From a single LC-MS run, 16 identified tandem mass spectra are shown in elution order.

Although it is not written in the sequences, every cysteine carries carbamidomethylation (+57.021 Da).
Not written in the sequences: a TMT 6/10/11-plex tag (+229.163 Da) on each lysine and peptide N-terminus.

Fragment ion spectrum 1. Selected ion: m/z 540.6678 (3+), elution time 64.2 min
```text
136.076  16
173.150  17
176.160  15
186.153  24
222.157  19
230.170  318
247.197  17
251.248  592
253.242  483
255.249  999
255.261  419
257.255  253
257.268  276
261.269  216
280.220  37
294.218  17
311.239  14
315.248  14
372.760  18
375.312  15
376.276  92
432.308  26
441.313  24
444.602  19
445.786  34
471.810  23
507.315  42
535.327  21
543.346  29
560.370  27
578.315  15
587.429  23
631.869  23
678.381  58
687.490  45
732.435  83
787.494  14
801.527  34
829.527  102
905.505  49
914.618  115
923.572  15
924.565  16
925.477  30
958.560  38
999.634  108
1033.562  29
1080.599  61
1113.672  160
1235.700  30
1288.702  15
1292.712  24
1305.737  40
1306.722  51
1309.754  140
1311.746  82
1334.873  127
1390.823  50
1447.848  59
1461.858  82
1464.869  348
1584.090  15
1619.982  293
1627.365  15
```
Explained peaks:
y_1	376.276
y_2	507.315
y_4	678.381
y_7	905.505
y_8	1033.562
b_1	587.429
b_1^2+	294.218
b_4	829.527
b_5^2+	471.810
b_6	999.634
b_7	1113.672
a_2	687.490
precursor	1619.982
tag ion	230.170
Ranking: {"KQGGLGNMK": 0.90}
Modifications: only the fixed ones
Formula: C62[13C]12H129N16[15N]3O18S
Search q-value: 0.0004
From protein: Peroxiredoxin-1 (A0A3Q2E1H5)
Order taken from the database: none

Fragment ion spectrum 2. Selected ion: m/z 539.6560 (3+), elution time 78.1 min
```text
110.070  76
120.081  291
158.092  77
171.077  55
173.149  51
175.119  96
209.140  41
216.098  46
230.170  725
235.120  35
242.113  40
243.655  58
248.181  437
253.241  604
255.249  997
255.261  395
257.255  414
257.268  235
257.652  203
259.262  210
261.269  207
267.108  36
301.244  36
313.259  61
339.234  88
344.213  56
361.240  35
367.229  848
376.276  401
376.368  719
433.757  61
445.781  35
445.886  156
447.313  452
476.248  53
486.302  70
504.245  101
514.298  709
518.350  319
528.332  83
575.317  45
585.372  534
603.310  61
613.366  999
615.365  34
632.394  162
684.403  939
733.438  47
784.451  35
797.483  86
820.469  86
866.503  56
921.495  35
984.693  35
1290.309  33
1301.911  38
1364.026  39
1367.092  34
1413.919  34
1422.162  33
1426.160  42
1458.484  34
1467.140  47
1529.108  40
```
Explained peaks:
y_1	376.276
y_2	447.313
y_3	518.350
y_4	632.394
y_5	733.438
y_6	820.469
b_1	367.229
b_2	514.298
b_2^2+	257.652
b_3	613.366
b_4	684.403
b_5	797.483
y_4-NH3	615.365
b_6-H2O	866.503
b_6-H2O^2+	433.757
a_1	339.234
a_2	486.302
a_3	585.372
internal-TN	216.098
immonium H	110.070
immonium F	120.081
tag ion	230.170
Ranking: {"HFVALSTNAAK": 0.99}
Modifications: only the fixed ones
Formula: C68[13C]8H123N17[15N]2O19
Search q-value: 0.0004
From protein: Glucose-6-phosphate isomerase (A0A3Q2G2P3)
Order taken from the database: none

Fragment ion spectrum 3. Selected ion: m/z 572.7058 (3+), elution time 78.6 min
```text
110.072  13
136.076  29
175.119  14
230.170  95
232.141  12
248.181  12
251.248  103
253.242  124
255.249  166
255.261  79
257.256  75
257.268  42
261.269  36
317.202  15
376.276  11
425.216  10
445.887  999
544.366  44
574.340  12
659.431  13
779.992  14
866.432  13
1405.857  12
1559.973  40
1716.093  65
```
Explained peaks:
y_1	376.276
y_3	544.366
b_1	317.202
b_4	574.340
precursor	1716.093
tag ion	230.170
Ranking: {"SISGIQKPAK": 0.90}
Modifications: only the fixed ones
Formula: C69[13C]12H141N16[15N]3O20
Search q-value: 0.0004
Order taken from the database: I2-G4, I5-K7, P8-A9

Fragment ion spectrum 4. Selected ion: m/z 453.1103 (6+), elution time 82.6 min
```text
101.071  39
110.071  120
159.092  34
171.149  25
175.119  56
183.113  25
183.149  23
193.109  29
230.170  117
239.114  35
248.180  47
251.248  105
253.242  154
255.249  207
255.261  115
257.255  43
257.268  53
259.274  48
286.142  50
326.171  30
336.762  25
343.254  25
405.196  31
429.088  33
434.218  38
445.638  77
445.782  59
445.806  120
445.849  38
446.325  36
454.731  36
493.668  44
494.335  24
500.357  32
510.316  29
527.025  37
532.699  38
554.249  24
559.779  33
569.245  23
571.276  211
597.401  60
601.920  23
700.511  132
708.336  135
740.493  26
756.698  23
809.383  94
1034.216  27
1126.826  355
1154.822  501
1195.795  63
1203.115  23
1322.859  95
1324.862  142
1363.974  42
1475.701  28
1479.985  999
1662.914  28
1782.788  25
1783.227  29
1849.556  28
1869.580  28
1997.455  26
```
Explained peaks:
y_1	175.119
y_3	434.218
y_4	571.276
y_4^2+	286.142
y_5	708.336
y_6	809.383
y_6^2+	405.196
y_7^2+	454.731
b_1	343.254
b_2	700.511
b_4	1154.822
b_7	1479.985
b_7^2+	740.493
b_8^3+	527.025
y_4-NH3	554.249
y_9-NH3^2+	559.779
a_4	1126.826
internal-TH	239.114
internal-PID	326.171
immonium Q	101.071
immonium H	110.071
tag ion	230.170
Ranking: {"LKPKPIDVQVVTHHMQR": 0.99}
Modifications: only the fixed ones
Formula: C114[13C]12H212N31[15N]3O29S
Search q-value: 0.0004
Order taken from the database: P3-K4, P5-D7, Q9-V10, M15-Q16

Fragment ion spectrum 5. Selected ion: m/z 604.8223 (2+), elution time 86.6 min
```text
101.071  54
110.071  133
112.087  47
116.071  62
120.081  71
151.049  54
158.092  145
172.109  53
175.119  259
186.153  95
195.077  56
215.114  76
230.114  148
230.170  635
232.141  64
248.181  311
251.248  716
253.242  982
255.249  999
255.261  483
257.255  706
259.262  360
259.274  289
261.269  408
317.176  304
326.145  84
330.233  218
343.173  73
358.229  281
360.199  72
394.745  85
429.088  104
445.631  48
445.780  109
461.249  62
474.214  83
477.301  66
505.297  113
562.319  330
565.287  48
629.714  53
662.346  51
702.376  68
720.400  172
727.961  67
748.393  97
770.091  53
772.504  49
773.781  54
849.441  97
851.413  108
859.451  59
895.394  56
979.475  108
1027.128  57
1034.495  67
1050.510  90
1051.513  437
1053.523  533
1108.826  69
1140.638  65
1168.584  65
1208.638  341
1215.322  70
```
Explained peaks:
y_1	175.119
y_2	232.141
y_3	360.199
y_4	461.249
y_7	851.413
b_1	358.229
b_2	505.297
b_3	562.319
b_4	748.393
b_5	849.441
y_1-NH3	158.092
y_2-NH3	215.114
y_3-NH3	343.173
a_1	330.233
a_2	477.301
a_4	720.400
precursor	1208.638
immonium Q	101.071
immonium R-NH3	112.087
immonium F	120.081
tag ion	230.170
Ranking: {"QFGWTQGR": 0.99}
Modifications: only the fixed ones
Formula: C52[13C]4H82N15[15N]O14
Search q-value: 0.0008
From protein: Large ribosomal subunit protein uL22 (A0A3Q2DDY3)
Order taken from the database: none

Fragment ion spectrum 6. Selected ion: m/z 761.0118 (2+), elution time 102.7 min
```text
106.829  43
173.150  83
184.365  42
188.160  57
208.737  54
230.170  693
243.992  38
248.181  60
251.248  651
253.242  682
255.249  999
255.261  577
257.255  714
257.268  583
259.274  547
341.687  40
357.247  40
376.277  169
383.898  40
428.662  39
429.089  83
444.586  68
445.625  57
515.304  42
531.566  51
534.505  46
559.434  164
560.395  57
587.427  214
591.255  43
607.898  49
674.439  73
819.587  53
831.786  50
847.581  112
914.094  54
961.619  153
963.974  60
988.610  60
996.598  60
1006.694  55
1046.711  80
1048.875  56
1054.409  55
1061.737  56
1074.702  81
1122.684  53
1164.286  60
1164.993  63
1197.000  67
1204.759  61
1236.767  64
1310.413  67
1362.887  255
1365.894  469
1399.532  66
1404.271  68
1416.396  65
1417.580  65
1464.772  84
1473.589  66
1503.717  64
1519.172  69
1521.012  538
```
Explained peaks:
y_1	376.277
y_3	560.395
y_4	674.439
b_1	587.427
b_3	847.581
b_4	961.619
b_5	1074.702
a_1	559.434
a_3	819.587
a_5	1046.711
precursor	1521.012
tag ion	230.170
Ranking: {"KLFNLAK": 0.90}
Modifications: only the fixed ones
Formula: C64[13C]12H128N13[15N]3O15
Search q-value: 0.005
From protein: 40S ribosomal protein S6 (A0A3Q2FT16)
Order taken from the database: L2-F3

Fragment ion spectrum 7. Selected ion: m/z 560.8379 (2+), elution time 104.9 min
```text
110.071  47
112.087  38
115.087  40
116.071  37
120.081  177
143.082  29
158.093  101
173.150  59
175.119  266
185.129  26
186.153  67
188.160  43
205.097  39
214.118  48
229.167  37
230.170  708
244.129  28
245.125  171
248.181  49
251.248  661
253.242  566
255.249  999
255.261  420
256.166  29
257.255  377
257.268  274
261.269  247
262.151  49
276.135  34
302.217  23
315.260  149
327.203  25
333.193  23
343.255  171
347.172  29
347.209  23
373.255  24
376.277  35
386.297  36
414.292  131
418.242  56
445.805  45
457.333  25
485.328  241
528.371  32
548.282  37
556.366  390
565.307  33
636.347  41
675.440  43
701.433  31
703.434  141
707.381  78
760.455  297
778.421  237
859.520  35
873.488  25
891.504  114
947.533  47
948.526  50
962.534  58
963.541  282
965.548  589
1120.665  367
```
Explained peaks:
y_1	175.119
y_2	262.151
y_4	418.242
y_5	565.307
y_6	636.347
y_7	707.381
y_8	778.421
b_1	343.255
b_2	414.292
b_3	485.328
b_4	556.366
b_5	703.434
b_6	760.455
b_7	859.520
y_1-NH3	158.093
y_2-NH3	245.125
y_5-NH3	548.282
a_1	315.260
a_2	386.297
a_3	457.333
a_4	528.371
a_5	675.440
precursor	1120.665
internal-AAA	214.118
internal-GVS	244.129
internal-AFG	276.135
internal-AAFG	347.172
immonium R-NH3	112.087
immonium F	120.081
tag ion	230.170
Ranking: {"LAAAFGVSR": 0.99}
Modifications: only the fixed ones
Formula: C48[13C]4H86N13[15N]O13
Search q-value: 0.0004
From protein: Trifunctional enzyme subunit beta, mitochondrial (A0A3Q2EGP0)
Order taken from the database: none

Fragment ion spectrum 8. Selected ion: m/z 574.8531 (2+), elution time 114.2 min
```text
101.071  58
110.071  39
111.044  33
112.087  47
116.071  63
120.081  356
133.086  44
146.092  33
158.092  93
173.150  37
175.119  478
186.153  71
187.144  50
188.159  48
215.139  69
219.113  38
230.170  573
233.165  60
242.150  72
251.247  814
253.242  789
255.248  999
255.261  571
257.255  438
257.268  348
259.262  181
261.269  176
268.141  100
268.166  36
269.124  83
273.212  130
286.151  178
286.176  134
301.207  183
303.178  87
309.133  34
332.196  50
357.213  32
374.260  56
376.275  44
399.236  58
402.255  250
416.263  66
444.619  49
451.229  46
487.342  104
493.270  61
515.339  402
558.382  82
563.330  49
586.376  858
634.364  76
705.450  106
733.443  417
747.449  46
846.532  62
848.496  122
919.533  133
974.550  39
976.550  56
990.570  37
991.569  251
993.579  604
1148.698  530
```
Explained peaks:
y_1	175.119
y_2	303.178
y_3	416.263
y_4	563.330
y_5	634.364
y_6	747.449
y_7	848.496
b_1	301.207
b_2	402.255
b_3	515.339
b_4	586.376
b_5	733.443
b_6	846.532
y_1-NH3	158.092
y_2-NH3	286.151
y_3-NH3	399.236
a_1	273.212
a_2	374.260
a_3	487.342
a_4	558.382
a_5	705.450
precursor	1148.698
internal-TLA-H2O	268.166
internal-TLA	286.176
internal-LAF	332.196
immonium Q	101.071
immonium R-NH3	112.087
immonium F	120.081
tag ion	230.170
Ranking: {"ATLAFLQR": 0.99}
Modifications: only the fixed ones
Formula: C50[13C]4H90N13[15N]O13
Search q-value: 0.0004
Order taken from the database: none

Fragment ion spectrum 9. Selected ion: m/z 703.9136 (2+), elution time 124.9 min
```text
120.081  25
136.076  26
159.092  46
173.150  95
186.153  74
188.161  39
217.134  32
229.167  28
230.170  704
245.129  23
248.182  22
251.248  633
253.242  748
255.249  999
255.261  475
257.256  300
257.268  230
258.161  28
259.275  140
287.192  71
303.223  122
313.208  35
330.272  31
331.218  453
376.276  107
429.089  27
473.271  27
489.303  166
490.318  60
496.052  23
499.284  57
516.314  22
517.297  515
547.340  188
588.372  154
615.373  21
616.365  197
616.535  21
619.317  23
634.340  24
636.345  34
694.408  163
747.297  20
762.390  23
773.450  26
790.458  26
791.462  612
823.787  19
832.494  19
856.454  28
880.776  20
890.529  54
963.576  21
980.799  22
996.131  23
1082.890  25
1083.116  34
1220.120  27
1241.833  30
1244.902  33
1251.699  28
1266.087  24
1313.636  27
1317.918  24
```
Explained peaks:
y_1	376.276
y_2	490.318
y_3	547.340
y_4	694.408
y_5	791.462
y_6	890.529
b_1	331.218
b_2	517.297
b_3	616.365
b_2-H2O	499.284
a_1	303.223
a_2	489.303
a_3	588.372
immonium F	120.081
immonium W	159.092
tag ion	230.170
Ranking: {"TWVPFGNK": 0.99}
Modifications: only the fixed ones
Formula: C62[13C]8H105N13[15N]2O15
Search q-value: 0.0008
From protein: CD302 molecule (A0A3Q2C8N7)
Order taken from the database: none

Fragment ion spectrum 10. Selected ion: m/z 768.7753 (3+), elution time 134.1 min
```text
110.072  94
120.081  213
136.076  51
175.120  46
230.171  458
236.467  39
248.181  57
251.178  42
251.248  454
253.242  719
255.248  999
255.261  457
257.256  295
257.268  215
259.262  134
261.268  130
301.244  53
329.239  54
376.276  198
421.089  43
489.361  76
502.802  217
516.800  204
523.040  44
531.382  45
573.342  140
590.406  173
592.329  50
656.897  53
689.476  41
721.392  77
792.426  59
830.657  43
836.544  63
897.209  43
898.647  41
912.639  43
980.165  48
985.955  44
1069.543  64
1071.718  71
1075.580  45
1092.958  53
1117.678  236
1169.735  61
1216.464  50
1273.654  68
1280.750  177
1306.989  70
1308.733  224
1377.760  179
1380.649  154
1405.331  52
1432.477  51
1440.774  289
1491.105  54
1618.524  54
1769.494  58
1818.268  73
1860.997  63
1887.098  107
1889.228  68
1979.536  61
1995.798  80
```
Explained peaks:
y_1	376.276
y_2	489.361
y_3	590.406
y_4	689.476
y_5	836.544
b_1	329.239
b_5^2+	516.800
b_6^2+	573.342
b_7	1308.733
a_1	301.244
a_7	1280.750
immonium F	120.081
immonium Y	136.076
tag ion	230.171
Ranking: {"VKGECLYCFVTLK": 0.99}
Modifications: only the fixed ones
Formula: C97[13C]12H177N20[15N]3O26S2
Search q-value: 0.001
Order taken from the database: K2-C5

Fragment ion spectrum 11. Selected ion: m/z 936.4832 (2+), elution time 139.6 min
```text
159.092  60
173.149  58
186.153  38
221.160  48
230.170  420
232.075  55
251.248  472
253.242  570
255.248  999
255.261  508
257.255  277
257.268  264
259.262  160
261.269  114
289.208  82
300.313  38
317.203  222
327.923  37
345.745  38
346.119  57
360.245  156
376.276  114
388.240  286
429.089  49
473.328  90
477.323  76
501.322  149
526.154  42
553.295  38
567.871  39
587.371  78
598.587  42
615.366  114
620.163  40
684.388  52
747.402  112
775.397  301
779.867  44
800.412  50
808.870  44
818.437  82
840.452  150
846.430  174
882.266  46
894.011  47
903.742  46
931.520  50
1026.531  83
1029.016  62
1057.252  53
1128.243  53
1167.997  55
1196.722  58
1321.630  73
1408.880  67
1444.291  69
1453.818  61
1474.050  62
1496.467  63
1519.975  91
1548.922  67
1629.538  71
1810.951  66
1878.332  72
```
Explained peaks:
y_1	376.276
y_2	477.323
y_5	840.452
y_6	1026.531
b_1	317.203
b_2	388.240
b_3	501.322
b_4	615.366
b_5	775.397
b_6	846.430
a_1	289.208
a_2	360.245
a_3	473.328
a_4	587.371
a_5	747.402
a_6	818.437
internal-NCA	346.119
immonium W	159.092
tag ion	230.170
Ranking: {"SAINCAWTMMTK": 0.99}
Modifications: only the fixed ones
Formula: C75[13C]8H136N18[15N]2O22S3
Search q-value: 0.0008
From protein: Dicarboxylate carrier UCP2 (A0A3Q2DR56)
Order taken from the database: T8-M10

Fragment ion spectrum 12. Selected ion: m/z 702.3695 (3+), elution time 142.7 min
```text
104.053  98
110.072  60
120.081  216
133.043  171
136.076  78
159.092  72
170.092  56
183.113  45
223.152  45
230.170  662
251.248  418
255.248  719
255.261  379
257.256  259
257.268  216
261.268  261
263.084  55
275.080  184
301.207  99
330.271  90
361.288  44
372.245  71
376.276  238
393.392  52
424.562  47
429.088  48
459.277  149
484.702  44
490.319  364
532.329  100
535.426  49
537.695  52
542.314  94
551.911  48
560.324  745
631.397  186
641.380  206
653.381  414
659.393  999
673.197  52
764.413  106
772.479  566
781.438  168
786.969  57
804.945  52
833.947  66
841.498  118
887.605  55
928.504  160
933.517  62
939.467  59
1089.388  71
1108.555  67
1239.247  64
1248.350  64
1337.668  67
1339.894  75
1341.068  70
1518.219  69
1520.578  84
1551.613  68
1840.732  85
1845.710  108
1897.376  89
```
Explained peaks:
y_1	376.276
y_2	490.319
y_3	653.381
y_4	781.438
y_5	928.504
b_1	301.207
b_2	372.245
b_3	459.277
b_4	560.324
b_5	659.393
b_6	772.479
y_4-NH3	764.413
b_4-H2O	542.314
b_5-H2O	641.380
a_4	532.329
a_5	631.397
internal-CN	275.080
immonium M	104.053
immonium F	120.081
immonium C(cam)	133.043
immonium Y	136.076
tag ion	230.170
Ranking: {"AASTVLCNMFQYNK": 0.99}
Modifications: only the fixed ones
Formula: C87[13C]8H151N21[15N]2O26S2
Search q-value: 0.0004
Order taken from the database: C7-M9

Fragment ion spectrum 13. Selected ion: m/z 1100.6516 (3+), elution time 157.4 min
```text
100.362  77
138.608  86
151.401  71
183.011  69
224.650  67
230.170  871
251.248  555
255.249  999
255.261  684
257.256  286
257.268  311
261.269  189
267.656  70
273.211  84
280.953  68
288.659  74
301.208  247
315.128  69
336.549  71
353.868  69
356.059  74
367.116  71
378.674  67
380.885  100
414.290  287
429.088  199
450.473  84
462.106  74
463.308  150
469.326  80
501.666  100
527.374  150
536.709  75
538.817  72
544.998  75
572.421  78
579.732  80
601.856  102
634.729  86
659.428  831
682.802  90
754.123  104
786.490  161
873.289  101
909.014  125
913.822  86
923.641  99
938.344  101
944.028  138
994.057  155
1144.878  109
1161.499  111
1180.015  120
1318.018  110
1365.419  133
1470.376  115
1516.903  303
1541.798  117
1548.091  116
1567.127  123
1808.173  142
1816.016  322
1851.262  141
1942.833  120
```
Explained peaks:
y_2	463.308
y_4	659.428
b_1	301.208
b_2	414.290
b_3	527.374
b_6	786.490
b_11	1516.903
b_14	1816.016
b_15^2+	944.028
a_1	273.211
tag ion	230.170
Ranking: {"ALISTAASSQKPSDAVLTSLLQPVSK": 0.90}
Modifications: only the fixed ones
Formula: C138[13C]12H258N33[15N]3O45
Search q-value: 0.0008
From protein: Adenylyl cyclase-associated protein (A0A3Q2D8C3)
Order taken from the database: S4-A6, A7-K11, P12-D14, V16-Q22, P23-V24, S25-K26

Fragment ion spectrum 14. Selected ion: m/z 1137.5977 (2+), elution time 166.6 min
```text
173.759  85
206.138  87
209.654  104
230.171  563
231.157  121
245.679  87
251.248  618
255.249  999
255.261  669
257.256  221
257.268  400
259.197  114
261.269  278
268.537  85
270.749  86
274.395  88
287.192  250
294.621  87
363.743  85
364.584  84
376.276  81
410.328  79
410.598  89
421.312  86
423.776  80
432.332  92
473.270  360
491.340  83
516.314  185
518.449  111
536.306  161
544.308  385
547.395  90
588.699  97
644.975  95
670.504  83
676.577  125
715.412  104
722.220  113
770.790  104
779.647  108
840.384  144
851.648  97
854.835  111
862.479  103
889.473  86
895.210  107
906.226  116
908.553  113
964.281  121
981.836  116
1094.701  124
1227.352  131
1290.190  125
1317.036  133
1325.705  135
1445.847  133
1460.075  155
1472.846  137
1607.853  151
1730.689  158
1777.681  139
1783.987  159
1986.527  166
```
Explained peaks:
y_1	376.276
y_2	536.306
b_1	287.192
b_2	473.270
b_3	544.308
b_6	889.473
a_1	259.197
a_3	516.314
tag ion	230.171
Ranking: {"GWAPTFIGYSMQGLCK": 0.90}
Modifications: only the fixed ones
Formula: C99[13C]8H162N22[15N]2O26S2
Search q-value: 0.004
From protein: Solute carrier family 25 member 3 (A0A3Q2DGA7)
Order taken from the database: P4-F6, I7-L14

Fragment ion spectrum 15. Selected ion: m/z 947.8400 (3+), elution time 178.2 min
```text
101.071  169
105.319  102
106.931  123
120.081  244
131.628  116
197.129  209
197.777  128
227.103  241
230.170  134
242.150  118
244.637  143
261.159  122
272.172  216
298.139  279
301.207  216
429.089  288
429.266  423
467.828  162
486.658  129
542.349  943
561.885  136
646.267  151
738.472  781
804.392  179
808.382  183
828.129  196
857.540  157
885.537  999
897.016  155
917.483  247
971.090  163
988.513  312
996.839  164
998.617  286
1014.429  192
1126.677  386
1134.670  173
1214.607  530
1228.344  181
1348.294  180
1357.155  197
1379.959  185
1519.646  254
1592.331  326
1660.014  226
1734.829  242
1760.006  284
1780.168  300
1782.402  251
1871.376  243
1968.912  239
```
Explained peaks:
y_2	272.172
y_7	804.392
y_8	917.483
y_9	988.513
y_11	1214.607
b_1	301.207
b_2	429.266
b_3	542.349
b_5	738.472
b_6	885.537
b_7	998.617
b_8	1126.677
a_6	857.540
internal-PV	197.129
internal-PE	227.103
internal-QL	242.150
internal-FL	261.159
internal-PEA	298.139
immonium Q	101.071
immonium F	120.081
tag ion	230.170
Ranking: {"AQLPVFLQQMQNPEALSVMTNPR": 0.99}
Modifications: only the fixed ones
Formula: C122[13C]4H206N33[15N]O36S2
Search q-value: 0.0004
From protein: Ubiquilin-4 (A0A3Q2FMT7)
Order taken from the database: P4-V5, Q9-N12, P13-E14, S17-N21, P22-R23

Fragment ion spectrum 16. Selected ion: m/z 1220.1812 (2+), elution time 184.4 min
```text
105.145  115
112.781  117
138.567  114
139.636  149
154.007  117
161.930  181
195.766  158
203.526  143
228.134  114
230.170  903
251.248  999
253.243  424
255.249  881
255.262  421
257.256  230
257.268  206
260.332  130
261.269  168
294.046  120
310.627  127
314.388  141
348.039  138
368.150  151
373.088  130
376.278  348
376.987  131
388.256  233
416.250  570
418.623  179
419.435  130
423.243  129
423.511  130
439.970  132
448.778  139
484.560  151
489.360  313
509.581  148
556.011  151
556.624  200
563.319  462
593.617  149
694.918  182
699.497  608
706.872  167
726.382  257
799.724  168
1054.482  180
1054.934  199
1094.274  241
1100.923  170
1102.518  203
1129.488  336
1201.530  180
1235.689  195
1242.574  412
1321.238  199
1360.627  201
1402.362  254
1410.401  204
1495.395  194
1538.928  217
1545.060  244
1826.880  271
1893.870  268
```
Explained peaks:
y_1	376.278
y_2	489.360
y_4	699.497
b_1	416.250
b_2	563.319
b_3	726.382
b_7	1242.574
a_1	388.256
tag ion	230.170
Ranking: {"WFYCENLGTQLVPIIK": 0.99}
Modifications: only the fixed ones
Formula: C110[13C]8H181N23[15N]2O28S
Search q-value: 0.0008
From protein: 3-hydroxyanthranilate 3,4-dioxygenase (HAAO, A0A3Q2D658)
Order taken from the database: C4-L7, G8-V12, P13-I14

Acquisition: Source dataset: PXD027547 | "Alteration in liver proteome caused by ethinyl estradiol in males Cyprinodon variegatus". The sample analysed here came from Cyprinodon variegatus. Sample conditions: run type: fraction series; material: liver; sex: male; TMT mix: 5 ethinyl estradiol 100 ng/L pools and 5 solvent control (DMSO) pools; time: 7 days exposure. Digested with trypsin. Acquisition was done on LTQ Orbitrap Elite.